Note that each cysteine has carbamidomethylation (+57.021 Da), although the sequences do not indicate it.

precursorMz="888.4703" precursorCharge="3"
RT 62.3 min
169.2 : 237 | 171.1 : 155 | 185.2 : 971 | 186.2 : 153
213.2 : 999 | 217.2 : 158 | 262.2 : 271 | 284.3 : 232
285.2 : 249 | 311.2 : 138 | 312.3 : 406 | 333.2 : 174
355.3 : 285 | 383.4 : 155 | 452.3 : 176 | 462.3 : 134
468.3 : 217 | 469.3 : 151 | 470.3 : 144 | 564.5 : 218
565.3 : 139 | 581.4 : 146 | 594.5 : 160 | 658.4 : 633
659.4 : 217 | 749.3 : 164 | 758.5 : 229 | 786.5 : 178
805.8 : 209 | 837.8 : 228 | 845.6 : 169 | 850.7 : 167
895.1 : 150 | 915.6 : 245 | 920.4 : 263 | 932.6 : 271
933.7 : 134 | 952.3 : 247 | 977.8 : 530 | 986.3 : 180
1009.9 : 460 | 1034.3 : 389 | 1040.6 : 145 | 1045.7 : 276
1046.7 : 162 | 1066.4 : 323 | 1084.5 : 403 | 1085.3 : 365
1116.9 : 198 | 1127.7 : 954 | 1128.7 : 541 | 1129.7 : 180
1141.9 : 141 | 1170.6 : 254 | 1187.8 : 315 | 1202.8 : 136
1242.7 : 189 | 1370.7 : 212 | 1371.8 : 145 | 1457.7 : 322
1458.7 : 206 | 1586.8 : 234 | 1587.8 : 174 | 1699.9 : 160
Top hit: VIVANPVSALLESGADPDEKPVEGEK, probability 99%
PTMs: none
Calculated mass: 2662.3701 Da
Cleavages seen: 17 of 25
Neutral mass: 2662.389 Da
Residues the ladder does not order: V1-I2, S8-L10, G14-A15, P17-D18, P21-V22, G24-K26
Marked peaks:
* 213.2 = b(2)
* 185.2 = a(2)
* 1127.7 = y(10)
* 658.4 = y(6)
* 1128.7 = y(10) isotope
* 312.3 = b(3)
* 1084.5 = y(21)(2+)
* 1457.7 = y(14)
* 355.3 = a(4)
* 915.6 = y(8)
* 1586.8 = y(15)
* 284.3 = a(3)
* 564.5 = y(10)(2+)
* 659.4 = y(6) isotope
* 1370.7 = y(13)
* 1458.7 = y(14) isotope
* 1242.7 = y(11)
* 986.3 = y(19)(2+)
* 786.5 = y(7)
* 333.2 = y(3)
* 1587.8 = y(15) isotope
* 850.7 = y(16)(2+)
* 1699.9 = y(16)
* 594.5 = b(6)
* 383.4 = b(4)
* 1371.8 = y(13) isotope
* 462.3 = y(4)

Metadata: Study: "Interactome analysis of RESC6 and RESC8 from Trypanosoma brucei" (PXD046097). The sample under study is from Trypanosoma brucei. The sample: strain: procyclic form 29-13; material: mitochondrial extract; extract: streptavidin pulldown of biotinylated proteins; genotype: RESC8-TurboID, RESC14 RNAi. Digestion was done with trypsin. Instrument used: Orbitrap Fusion Lumos. Fragmentation used: HCD. Fragment tolerance: 0.5 m/z.